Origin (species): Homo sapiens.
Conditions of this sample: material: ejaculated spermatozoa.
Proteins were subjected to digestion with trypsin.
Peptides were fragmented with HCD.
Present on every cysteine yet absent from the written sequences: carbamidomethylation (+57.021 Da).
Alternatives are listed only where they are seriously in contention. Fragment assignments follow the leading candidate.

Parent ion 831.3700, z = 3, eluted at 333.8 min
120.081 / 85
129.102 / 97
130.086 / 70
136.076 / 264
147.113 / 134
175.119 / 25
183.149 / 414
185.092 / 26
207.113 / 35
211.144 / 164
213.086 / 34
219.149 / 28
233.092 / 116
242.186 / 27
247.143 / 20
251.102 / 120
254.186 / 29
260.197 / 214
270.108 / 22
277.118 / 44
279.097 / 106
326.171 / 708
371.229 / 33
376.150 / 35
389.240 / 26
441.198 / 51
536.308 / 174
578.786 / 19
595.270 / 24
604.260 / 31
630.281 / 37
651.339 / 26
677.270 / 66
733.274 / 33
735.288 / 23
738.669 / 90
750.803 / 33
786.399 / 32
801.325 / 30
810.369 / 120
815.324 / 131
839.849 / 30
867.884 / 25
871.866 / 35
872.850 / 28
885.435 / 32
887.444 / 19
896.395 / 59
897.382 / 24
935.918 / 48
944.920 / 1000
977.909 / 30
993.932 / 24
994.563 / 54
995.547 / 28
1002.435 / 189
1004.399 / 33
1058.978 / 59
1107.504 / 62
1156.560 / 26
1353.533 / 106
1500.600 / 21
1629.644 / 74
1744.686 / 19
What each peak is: imm. F 120.081; y1-H2O+ 129.102; y1-NH3+ 130.086; imm. Y 136.076; y1+ 147.113; int. PL-CO 183.149; int. DP-CO 185.092; int. PL 211.144; int. DP 213.086; y2-H2O+ 242.186; a2+ 251.102; y2+ 260.197; int. DPG 270.108; int. FE 277.118; b2+ 279.097; y5++ 326.171; y3-H2O+ 371.229; b3+ 376.150; y3+ 389.240; int. DPLD 441.198; y4+ 536.308; y9++ 578.786; int. PLDPGD 595.270; b5+ 604.260; y5+ 651.339; y19+++ 738.669; y13++ 810.369; y14++ 867.884; y7+ 885.435; y15++ 896.395; y16-H2O++ 935.918; y16++ 944.920; y17++ 1002.435; y18++ 1058.978; y19++ 1107.504; y9+ 1156.560
Sequence: YDPLDPGDSNFDRDYADFEIK (almost certain, 99%)
Chemical formula: C111H154N26O40 | Bond coverage: 14 of 20 | Source protein: Dynein axonemal heavy chain 17 (DNAH17, Q9UFH2) | Residues: 476-496 | Protein's organism: Homo sapiens | Observed mass: 2491.088 Da